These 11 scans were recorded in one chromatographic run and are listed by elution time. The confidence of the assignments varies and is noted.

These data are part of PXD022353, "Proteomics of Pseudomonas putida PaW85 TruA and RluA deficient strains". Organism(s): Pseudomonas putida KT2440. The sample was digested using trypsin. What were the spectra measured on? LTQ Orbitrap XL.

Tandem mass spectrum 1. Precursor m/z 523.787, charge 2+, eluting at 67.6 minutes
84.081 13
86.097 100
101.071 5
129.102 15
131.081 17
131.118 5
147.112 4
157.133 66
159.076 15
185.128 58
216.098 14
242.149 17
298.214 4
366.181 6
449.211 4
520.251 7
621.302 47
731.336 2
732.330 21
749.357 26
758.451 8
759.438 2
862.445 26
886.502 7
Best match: ALLQTAC[Carbamidomethyl]AAK
How sure: 99%
Chemical formula: C44H79N13O14S
Protein's organism: Pseudomonas putida
Measured neutral mass: 1045.559 Da
Interpreted peaks:
y1	147.112
y4	449.211
y5	520.251
y6	621.302
y7	749.357
y8	862.445
b2	185.128
b3	298.214
y1-H2O	129.102
y7-H2O	731.336
y7-NH3	732.330
y7-H2O²⁺	366.181
a2	157.133
LQ internal	242.149
immonium K-NH3	84.081
immonium L/I	86.097
immonium Q	101.071

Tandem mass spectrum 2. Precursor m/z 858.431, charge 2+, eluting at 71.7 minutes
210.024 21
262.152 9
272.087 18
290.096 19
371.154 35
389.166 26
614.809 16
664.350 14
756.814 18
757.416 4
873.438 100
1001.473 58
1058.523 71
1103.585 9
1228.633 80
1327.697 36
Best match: SDSVVGLGQPETEGGRK
How sure: 90%
Chemical formula: C70H118N22O28
Protein's organism: Pseudomonas putida
Measured neutral mass: 1714.847 Da
Interpreted peaks:
y8	873.438
y10	1058.523
y12	1228.633
y12²⁺	614.809
y13	1327.697
y13²⁺	664.350
y15²⁺	757.416
b3	290.096
b4	389.166
b3-H2O	272.087
b4-H2O	371.154

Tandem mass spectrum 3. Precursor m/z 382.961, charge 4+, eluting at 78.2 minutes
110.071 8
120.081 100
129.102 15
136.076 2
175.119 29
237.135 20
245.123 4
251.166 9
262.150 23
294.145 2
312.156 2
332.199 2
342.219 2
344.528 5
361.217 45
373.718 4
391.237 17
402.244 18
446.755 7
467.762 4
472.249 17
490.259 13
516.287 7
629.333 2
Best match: KAVHINTQFEVSR
How sure: 99%
Chemical formula: C67H109N21O20
Protein's organism: Pseudomonas putida
Measured neutral mass: 1527.815 Da
Interpreted peaks:
y1	175.119
y2	262.150
y3	361.217
y4	490.259
b6²⁺	332.199
b8²⁺	446.755
y2-NH3	245.123
y4-H2O	472.249
b7-H2O²⁺	373.718
VH internal	237.135
immonium H	110.071
immonium F	120.081

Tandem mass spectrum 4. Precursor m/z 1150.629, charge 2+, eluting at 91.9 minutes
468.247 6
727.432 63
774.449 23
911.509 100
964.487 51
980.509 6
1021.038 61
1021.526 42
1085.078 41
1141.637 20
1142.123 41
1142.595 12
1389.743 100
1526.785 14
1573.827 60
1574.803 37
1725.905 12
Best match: LKVYAGAAHPHTAQQPQELKI
How sure: 90%
Chemical formula: C104H166N30O29
Protein's organism: Pseudomonas putida
Measured neutral mass: 2299.243 Da
Interpreted peaks:
y6	727.432
y12	1389.743
y13	1526.785
y16	1725.905
y18²⁺	980.509
b8	774.449
b9	911.509
b15	1573.827
b18²⁺	964.487
b19²⁺	1021.038
b20²⁺	1085.078
y19-NH3²⁺	1021.526
p-H2O²⁺	1141.637
p-NH3²⁺	1142.123
PQEL internal	468.247

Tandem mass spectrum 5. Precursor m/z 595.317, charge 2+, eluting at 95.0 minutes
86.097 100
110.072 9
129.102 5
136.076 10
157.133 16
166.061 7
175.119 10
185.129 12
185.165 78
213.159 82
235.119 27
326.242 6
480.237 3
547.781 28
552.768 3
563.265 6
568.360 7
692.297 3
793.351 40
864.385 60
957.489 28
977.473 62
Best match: VLLATEC[Carbamidomethyl]EVR
How sure: 99%
Chemical formula: C50H88N14O17S
Protein's organism: Pseudomonas putida
Measured neutral mass: 1188.619 Da
Interpreted peaks:
y1	175.119
y4	563.265
y5	692.297
y6	793.351
y7	864.385
y8	977.473
b2	213.159
b3	326.242
y8-H2O²⁺	480.237
a2	185.165
LA-CO internal	157.133
LA internal	185.129
immonium L/I	86.097

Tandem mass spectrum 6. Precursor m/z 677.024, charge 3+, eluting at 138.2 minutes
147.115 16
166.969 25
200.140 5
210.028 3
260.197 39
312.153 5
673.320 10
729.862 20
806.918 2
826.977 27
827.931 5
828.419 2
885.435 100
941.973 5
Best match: RMVEMLNRGEELPVDLK
How sure: 90%
Chemical formula: C86H149N25O27S2
Protein's organism: Pseudomonas putida
Measured neutral mass: 2028.050 Da
Interpreted peaks:
y1	147.115
y2	260.197
b11²⁺	673.320
b12²⁺	729.862
b14²⁺	827.931
b15²⁺	885.435
b16²⁺	941.973
PVD internal	312.153

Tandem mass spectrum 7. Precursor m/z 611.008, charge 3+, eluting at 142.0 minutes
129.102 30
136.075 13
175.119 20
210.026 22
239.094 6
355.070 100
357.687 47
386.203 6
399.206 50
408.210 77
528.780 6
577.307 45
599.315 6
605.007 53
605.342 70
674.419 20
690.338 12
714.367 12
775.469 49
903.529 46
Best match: RGYSIHTLQTTVLSVR
How sure: 90%
Chemical formula: C80H135N25O24
Protein's organism: Pseudomonas putida
Measured neutral mass: 1830.002 Da
Interpreted peaks:
y1	175.119
y6	674.419
y7	775.469
y8	903.529
b5	577.307
b6	714.367
b6²⁺	357.687
b7²⁺	408.210
b9²⁺	528.780
b7-H2O²⁺	399.206
p-H2O³⁺	605.007
immonium Y	136.075
p-H2O³⁺ isotope	605.342

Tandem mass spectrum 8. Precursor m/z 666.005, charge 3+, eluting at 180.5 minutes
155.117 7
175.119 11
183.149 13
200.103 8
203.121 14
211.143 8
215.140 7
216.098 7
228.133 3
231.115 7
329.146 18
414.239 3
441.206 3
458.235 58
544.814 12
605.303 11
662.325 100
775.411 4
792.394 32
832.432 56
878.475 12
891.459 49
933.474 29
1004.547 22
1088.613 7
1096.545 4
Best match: VMSQVGLGQYTGLGFPGER
How sure: 99%
Chemical formula: C88H138N24O27S
Protein's organism: Pseudomonas putida
Measured neutral mass: 1994.993 Da
Interpreted peaks:
y1	175.119
y4	458.235
y5	605.303
y6	662.325
y7	775.411
y8	832.432
y9	933.474
y10	1096.545
b2	231.115
y4-NH3	441.206
a2	203.121
SQ internal	216.098
QV internal	228.133
Probably co-isolated: AGAEIVSFTYFK, charge 2, m/z 666.85; its peaks: b3 200.103, b4 329.146, y6 792.394, y7 891.459, y8 1004.547

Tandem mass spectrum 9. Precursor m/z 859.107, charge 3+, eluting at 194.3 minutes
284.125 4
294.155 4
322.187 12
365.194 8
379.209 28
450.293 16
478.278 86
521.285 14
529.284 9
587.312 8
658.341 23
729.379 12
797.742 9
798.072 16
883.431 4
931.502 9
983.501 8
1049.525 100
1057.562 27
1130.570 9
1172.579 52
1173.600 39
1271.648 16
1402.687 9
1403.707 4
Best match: IAHGVPLGGELEMVDGGTLAHAFAGR
How sure: 90%
Chemical formula: C113H179N33O34S
Protein's organism: Pseudomonas putida
Measured neutral mass: 2574.299 Da
Interpreted peaks:
y5	521.285
y6	658.341
y7	729.379
y7²⁺	365.194
y11	1057.562
y11²⁺	529.284
y12	1172.579
y13	1271.648
y14	1402.687
y21²⁺	1049.525
b3	322.187
b4	379.209
b5	478.278
b10	931.502
b12²⁺	587.312
y10-NH3	983.501
HGV internal	294.155

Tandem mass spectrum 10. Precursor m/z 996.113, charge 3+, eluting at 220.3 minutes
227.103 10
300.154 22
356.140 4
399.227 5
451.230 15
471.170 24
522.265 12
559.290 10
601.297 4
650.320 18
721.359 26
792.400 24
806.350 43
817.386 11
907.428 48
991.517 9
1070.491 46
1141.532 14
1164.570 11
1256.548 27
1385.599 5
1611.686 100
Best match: VAEVMATDPVSFQPEEDAYDAAQAFER
How sure: 90%
Chemical formula: C130H192N32O47S
Protein's organism: Pseudomonas putida
Measured neutral mass: 2985.317 Da
Interpreted peaks:
y3	451.230
y4	522.265
y5	650.320
y6	721.359
y7	792.400
y8	907.428
y9	1070.491
y10	1141.532
y11	1256.548
y12	1385.599
y14	1611.686
y14²⁺	806.350
b3	300.154
b4	399.227
b6	601.297
b8	817.386
PE internal	227.103
PEED internal	471.170
PVSFQ internal	559.290

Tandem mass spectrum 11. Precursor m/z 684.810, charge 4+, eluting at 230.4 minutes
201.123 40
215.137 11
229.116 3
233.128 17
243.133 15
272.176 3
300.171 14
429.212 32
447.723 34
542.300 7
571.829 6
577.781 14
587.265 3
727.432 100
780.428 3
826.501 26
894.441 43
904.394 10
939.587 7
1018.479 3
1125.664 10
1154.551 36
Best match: DLGSDVVMIFDEC[Carbamidomethyl]TPYPAEHDVAR
How sure: 60%
Next best: other, 40%
Measured neutral mass: 2735.211 Da
Interpreted peaks:
y8	894.441
y8²⁺	447.723
y10	1154.551
y10²⁺	577.781
b2	229.116
b6	587.265
a2	201.123
PYPA internal	429.212